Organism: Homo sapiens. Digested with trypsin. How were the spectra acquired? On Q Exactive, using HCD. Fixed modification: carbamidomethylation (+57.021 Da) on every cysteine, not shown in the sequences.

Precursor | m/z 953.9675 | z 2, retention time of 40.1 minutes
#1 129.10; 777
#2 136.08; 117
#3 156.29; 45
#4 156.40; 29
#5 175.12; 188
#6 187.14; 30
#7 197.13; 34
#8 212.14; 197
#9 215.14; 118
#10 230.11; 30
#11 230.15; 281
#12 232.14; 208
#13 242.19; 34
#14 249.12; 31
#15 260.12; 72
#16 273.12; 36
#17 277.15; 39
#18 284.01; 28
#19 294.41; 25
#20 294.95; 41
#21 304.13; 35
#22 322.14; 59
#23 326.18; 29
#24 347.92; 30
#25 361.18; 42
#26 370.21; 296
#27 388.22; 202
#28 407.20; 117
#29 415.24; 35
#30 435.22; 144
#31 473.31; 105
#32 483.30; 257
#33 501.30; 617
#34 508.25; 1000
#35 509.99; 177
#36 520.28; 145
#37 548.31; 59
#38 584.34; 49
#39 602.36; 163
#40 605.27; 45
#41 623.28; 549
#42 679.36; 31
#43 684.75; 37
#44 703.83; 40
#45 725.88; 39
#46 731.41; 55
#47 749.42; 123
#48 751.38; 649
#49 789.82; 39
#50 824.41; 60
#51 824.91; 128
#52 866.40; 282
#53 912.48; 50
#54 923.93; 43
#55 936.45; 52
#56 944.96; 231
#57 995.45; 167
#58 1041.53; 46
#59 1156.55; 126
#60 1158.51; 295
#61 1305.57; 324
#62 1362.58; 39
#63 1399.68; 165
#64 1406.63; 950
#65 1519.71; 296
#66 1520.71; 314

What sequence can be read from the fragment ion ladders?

Neutral mass 1905.920 Da (precursor m/z 953.9675, 2+).

y ladder, read from the C-terminal end, beginning with water plus a proton (19.018):
y1 175.12: +156.10 = R
y2 232.14: +57.02 = G
y3 361.18: +129.04 = maybe E
y4 508.25: +147.07 = F
y5 623.28: +115.03 = maybe D
y6 751.38: +128.10 = K
y7 866.40: +115.02 = D
y8 995.45: +129.05 = E
y9 1158.51: +163.06 = Y
y10 1305.57: +147.06 = F
y11 1406.63: +101.06 = T
y12 1519.71: +113.08 = L/I
Gap from the last y ion to MH+: 387.22 = a stretch of undetermined residues

b ladder as read from the N-terminus, with a proton (1.007) as the base:
b(n) 260.12: +259.11 = a gap (could be C(+57.02) + V, or M + Q, in either order)
b(n) 388.22: +128.10 = K
b(n) 501.30: +113.08 = L/I
b(n) 602.36: +101.06 = T
b(n) 749.42: +147.06 = F
b(n) 912.48: +163.06 = Y
b(n) 1041.53: +129.05 = E
b(n) 1156.55: +115.02 = D
b(n) 1399.68: +243.13 = a gap (could be D + K, or R + S, in either order)

Reading, N- to C-terminus: {259.11}KLTFYEDK{115.03}F{129.04}GR (unresolved stretches are given as masses). L = Leu or Ile.

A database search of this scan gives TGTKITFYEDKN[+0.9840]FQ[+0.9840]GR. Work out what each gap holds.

Gap 259.11 -> TGT (259.117)
Gap 115.03 -> N[+0.9840] (115.027)
Gap 129.04 -> Q[+0.9840] (129.043)
Calculated mass 1905.911 Da; observed 1905.920 Da.

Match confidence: confident
Peak identities: y1 (175.12), y2 (232.14), y3 (361.18), y4 (508.25), y5 (623.28), y6 (751.38), y7 (866.40), y8 (995.45), y9 (1158.51), y10 (1305.57), y11 (1406.63), y12 (1519.71), y13^2 (824.41), b3 (260.12), b4 (388.22), b5 (501.30), b6 (602.36), b7 (749.42), b8 (912.48), b9 (1041.53), b10 (1156.55), b12 (1399.68), b4-H2O (370.21), b5-H2O (483.30), b6-H2O (584.34), b7-H2O (731.41), a5 (473.31), prec-H2O^2 (944.96), internal IT-CO (187.14), internal IT-H2O (197.13), internal TK-H2O (212.14), internal IT (215.14), internal TK (230.15), internal KI (242.19), internal TF (249.12), Imm-Y (136.08), y12+i (1520.71)